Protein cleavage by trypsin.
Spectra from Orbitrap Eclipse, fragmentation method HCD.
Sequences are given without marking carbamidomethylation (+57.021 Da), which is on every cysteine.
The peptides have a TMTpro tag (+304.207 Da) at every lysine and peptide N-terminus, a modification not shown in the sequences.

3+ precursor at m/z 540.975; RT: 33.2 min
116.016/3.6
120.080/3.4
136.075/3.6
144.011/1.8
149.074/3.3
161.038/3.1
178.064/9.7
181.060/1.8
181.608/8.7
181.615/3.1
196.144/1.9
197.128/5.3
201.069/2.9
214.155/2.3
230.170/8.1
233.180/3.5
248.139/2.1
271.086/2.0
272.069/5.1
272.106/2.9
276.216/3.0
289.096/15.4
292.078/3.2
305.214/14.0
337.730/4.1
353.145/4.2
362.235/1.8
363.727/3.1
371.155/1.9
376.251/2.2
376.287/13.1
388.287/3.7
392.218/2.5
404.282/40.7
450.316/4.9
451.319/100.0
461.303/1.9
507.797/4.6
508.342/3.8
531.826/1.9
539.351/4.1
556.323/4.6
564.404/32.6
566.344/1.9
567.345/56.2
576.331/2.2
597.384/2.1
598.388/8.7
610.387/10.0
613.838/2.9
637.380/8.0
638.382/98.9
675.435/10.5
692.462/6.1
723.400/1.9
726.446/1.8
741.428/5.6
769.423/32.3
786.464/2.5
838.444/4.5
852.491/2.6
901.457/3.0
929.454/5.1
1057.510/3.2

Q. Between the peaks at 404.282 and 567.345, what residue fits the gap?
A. The difference is 163.063, which corresponds to tyrosine (Y), residue mass 163.063.

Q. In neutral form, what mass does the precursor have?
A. With 1.00728 as the proton mass, (m/z − 1.00728) × 3 = 1619.903 Da.

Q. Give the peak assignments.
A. 451.319 y1+ +K, 564.404 y2+ +I, 692.462 y3+ +Q, 852.491 y4+ +C, 404.282 b1+ +V, 567.345 b2+ +Y, 638.382 b3+ +A, 769.423 b4+ +M, 929.454 b5+ +C, 1057.510 b6+ +Q, 675.435 y3-NH3+, 376.287 a1+, 539.351 a2+, 610.387 a3+, 741.428 a4+, 901.457 a5+, 289.096 int CQ, 292.078 int MC, 136.075 imm Y, 305.214 intact tag

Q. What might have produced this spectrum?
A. VYAMCQIK 99%

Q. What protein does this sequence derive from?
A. Protein transport protein Sec24B (SEC24B, O95487), residues 1099 to 1106.

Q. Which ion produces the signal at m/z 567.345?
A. It is b2+ at m/z 567.345: the first 2 residues (VY), charge 1+.

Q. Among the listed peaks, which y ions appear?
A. y1, y2, y3 and y4.

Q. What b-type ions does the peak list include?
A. b1, b2, b3, b4, b5 and b6.